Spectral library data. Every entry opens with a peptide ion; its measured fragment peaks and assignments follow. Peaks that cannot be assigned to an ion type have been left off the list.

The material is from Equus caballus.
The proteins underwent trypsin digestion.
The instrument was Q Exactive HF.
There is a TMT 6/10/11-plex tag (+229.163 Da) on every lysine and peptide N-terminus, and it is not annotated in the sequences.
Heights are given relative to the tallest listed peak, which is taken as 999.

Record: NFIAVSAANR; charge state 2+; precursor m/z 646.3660
112.09/73 immonium R-NH3
120.08/61 immonium F
158.09/121 y1-NH3
175.12/460 y1
230.17/999 cleaved tag
272.13/62 y2-NH3
344.21/140 b1
463.29/75 a2
491.28/153 b2
604.37/112 b3
675.40/152 b4
688.37/81 y7
Match probability: 0.99